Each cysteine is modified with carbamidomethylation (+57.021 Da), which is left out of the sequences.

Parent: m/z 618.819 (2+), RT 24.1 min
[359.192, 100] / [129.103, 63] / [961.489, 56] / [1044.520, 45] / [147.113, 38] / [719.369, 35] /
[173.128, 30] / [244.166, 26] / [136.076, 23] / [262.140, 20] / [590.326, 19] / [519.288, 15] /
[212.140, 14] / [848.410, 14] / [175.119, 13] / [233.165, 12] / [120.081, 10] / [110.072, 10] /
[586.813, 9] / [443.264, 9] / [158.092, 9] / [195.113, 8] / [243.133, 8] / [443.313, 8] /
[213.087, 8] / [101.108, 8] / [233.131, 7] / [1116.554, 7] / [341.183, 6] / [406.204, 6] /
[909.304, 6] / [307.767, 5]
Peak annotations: 175.12 (y1+); 406.20 (y4+); 519.29 (y5+); 590.33 (y6+); 719.37 (y7+); 848.41 (y8+); 961.49 (y9+); 158.09 (y1-NH3+); 212.14 (b2-CH4SO+); 101.11 (a1+); 586.81 (p-CH4SO++); 359.19 (internal-AISS)
Peptide candidates:
1) KM(ox)LEEAISSGR 0.99
Modifications: oxidation on M2
Calculated mass: 1235.6180 Da
Share of listed intensity explained: 46%
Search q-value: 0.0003
Protein match: thymidine phosphorylase (FUT82_12420, A0AAE6IV10)
Measured neutral mass: 1235.623 Da

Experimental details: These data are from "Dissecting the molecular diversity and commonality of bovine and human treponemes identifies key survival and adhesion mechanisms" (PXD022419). Sample conditions: material: cell pellet. The enzyme used for digestion was trypsin. The data come from Q Exactive.